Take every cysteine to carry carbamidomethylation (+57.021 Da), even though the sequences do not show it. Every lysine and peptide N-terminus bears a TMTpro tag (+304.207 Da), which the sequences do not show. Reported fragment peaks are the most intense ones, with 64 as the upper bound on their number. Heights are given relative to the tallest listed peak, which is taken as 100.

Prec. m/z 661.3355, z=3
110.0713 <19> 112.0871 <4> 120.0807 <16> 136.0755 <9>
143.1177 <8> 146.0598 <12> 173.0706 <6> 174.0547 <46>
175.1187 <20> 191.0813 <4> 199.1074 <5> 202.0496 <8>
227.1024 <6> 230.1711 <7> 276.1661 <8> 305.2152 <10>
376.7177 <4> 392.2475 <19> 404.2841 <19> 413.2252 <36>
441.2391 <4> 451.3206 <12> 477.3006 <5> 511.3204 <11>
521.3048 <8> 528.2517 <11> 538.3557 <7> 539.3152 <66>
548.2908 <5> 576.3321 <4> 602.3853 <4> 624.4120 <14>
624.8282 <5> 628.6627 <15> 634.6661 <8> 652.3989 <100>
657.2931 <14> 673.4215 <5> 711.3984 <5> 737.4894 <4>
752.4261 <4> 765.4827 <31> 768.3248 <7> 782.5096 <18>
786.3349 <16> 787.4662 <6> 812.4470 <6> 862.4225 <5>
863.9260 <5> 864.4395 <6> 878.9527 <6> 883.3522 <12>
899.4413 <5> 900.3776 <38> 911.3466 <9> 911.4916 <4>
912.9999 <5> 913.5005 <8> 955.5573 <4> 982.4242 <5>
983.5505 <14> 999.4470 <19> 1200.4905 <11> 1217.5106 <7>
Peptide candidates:
1) SFLIW(diox)VNEEDHTR (90%)
PTMs: dioxidation on W5; Chemical formula: C82[13C]7H133N21[15N]2O28; Calculated mass: 1980.9866 Da; Bond coverage: 12 of 12; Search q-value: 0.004; Taxon: Homo sapiens; Order taken from the database: none
Fragment annotation: imm(H) = 110.0713, imm(R-NH3) = 112.0871, imm(F) = 120.0807, y1 = 175.1187, y2 = 276.1661, intact tag = 305.2152, b1 = 392.2475, y3 = 413.2252, a2 = 511.3204, b2-H2O = 521.3048, y4 = 528.2517, b2 = 539.3152, b3 = 652.3989, y5 = 657.2931, a4 = 737.4894, b4 = 765.4827, y6-H2O = 768.3248, y6 = 786.3349, y7-NH3 = 883.3522, y7 = 900.3776, a5 = 955.5573, y8-NH3 = 982.4242, b5 = 983.5505, y8 = 999.4470, y9-NH3 = 1200.4905, y9 = 1217.5106

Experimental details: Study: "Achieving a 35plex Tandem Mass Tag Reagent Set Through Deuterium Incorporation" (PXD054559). The sample was sourced from Homo sapiens. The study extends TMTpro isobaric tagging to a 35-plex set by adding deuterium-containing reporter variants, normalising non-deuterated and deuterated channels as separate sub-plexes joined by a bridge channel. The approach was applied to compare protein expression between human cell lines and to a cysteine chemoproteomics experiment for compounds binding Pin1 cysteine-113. Proteolysis: trypsin. Fragmentation was done with HCD.